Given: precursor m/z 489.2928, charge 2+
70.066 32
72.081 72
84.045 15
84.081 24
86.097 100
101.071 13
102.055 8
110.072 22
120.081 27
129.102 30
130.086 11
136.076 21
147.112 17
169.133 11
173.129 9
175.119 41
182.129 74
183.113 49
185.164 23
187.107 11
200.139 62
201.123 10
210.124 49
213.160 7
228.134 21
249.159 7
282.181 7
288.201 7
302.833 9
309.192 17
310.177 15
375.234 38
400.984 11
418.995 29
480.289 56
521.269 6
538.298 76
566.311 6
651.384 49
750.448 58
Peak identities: {"86.10": "immonium L/I", "538.30": "y4+", "72.08": "immonium V", "200.14": "a2+", "750.45": "y6+", "480.29": "parent-H2O++", "210.12": "b2-H2O+", "651.38": "y5+", "183.11": "internal-SI-H2O", "175.12": "y1+", "375.23": "y3+", "185.16": "internal-VL-CO", "136.08": "immonium Y", "228.13": "b2+", "309.19": "b3-H2O+", "310.18": "b3-NH3+", "84.05": "immonium Q-NH3", "101.07": "a1+", "201.12": "internal-SI", "173.13": "internal-SI-CO", "288.20": "y2+", "213.16": "internal-VL", "521.27": "y4-NH3+"}
Best candidate: QVVLYSIR
Confidence in the match: 99%
Elemental formula: C45H76N12O12
Theoretical neutral mass: 976.5706 Da
From protein: Protein FAM91A1 (Fam91a1, Q3UVG3)
Position in protein: 36-43
Species: Mus musculus

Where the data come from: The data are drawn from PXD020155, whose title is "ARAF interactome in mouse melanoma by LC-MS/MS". Organism(s): Mus musculus. Conditions of this sample: strain: NRAS-mutated mouse melanoma cells; material: cultured melanoma cells; medium: HAM F-12 with 10% fetal bovine serum; extract: anti-ARAF immunoprecipitation, on-bead tryptic digest. Peptides were generated by digestion with trypsin. Data were collected with HCD fragmentation on Q Exactive HF-X.